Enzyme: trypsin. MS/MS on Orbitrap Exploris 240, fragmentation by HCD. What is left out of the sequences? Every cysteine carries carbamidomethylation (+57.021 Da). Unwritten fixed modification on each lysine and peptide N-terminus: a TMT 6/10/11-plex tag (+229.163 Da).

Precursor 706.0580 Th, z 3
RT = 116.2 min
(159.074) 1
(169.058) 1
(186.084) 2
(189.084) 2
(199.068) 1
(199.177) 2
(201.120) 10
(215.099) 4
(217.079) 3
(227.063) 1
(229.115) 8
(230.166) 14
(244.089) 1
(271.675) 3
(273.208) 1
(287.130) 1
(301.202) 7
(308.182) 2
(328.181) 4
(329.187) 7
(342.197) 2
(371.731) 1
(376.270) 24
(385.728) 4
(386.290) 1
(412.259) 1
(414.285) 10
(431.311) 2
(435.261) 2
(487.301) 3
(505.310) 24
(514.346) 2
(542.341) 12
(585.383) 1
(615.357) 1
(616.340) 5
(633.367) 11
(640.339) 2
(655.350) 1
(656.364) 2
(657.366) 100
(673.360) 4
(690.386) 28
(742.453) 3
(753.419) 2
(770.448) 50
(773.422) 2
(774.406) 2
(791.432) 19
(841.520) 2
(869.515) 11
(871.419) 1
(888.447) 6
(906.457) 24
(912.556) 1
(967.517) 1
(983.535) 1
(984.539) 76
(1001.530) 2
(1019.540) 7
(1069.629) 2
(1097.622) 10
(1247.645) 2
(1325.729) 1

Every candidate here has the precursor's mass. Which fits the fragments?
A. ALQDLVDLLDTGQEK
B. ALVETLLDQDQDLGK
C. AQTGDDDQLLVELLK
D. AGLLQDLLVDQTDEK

Answer: A
Matched b and y fragment ions: 17 for A, 3 for B, 2 for C and 3 for D.

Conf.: confident, 99%
Fragment assignments: {"internal TG": 159.074, "internal GQ": 186.084, "internal DT-28": 189.084, "internal DT-18": 199.068, "internal DL-28": 201.120, "internal VD": 215.099, "internal DT": 217.079, "internal DL": 229.115, "cleaved tag": 230.166, "internal QD": 244.089, "a1": 273.208, "internal TGQ": 287.130, "b1": 301.202, "y3-18^2+": 308.182, "internal DLV": 328.181, "internal DLL": 342.197, "y1": 376.270, "a2": 386.290, "b2": 414.285, "y2-18": 487.301, "y2": 505.310, "a3": 514.346, "b3": 542.341, "y3-18": 615.357, "y3-17": 616.340, "y3": 633.367, "b4-17": 640.339, "b4": 657.366, "y4-17": 673.360, "y4": 690.386, "a5": 742.453, "b5-17": 753.419, "b5": 770.448, "y5-18": 773.422, "y5-17": 774.406, "y5": 791.432, "a6": 841.520, "b6": 869.515, "y6-18": 888.447, "y6": 906.457, "b7-17": 967.517, "b7": 984.539, "y7-18": 1001.530, "y7": 1019.540, "a8": 1069.629, "b8": 1097.622, "y9": 1247.645, "b10": 1325.729}